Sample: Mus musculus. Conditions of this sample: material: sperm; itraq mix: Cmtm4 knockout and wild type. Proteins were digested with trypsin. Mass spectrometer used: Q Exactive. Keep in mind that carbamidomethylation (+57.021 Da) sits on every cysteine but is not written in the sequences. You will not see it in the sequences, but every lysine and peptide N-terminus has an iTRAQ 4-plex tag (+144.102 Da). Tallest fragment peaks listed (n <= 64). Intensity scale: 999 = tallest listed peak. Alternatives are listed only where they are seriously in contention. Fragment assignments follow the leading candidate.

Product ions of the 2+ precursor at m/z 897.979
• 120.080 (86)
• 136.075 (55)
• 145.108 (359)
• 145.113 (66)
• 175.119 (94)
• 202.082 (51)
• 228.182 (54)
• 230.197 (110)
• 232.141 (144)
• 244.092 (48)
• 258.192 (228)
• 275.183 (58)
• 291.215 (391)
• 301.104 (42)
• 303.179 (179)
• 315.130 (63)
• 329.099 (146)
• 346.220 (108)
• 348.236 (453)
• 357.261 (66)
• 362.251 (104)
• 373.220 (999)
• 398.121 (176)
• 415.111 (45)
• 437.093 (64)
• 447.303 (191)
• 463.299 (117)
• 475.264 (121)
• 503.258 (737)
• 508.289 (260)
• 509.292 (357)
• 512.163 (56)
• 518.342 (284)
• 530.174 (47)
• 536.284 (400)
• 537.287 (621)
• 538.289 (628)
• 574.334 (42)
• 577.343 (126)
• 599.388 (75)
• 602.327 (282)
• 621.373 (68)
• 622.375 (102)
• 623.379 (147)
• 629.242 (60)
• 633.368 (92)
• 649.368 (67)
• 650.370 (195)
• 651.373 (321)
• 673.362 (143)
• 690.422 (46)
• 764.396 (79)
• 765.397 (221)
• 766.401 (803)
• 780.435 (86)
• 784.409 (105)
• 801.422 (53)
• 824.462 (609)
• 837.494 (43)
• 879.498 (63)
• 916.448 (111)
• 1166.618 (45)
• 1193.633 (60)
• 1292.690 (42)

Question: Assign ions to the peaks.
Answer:
120.080  imm(F)
145.108  intact tag
232.141  b1
275.183  a2
291.215  y1
303.179  b2
315.130  internal AQD
346.220  a3
348.236  y2
447.303  y3
475.264  a4
503.258  b4
518.342  y4
574.334  a5
602.327  b5
633.368  y5
673.362  b6
780.435  y6
801.422  b7
879.498  y7
916.448  b8
1193.633  y10
1292.690  y11

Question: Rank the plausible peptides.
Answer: {"SAAEVAQDVFDAVGK": "99%"}

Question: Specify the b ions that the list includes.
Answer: b1, b2, b4, b5, b6, b7 and b8.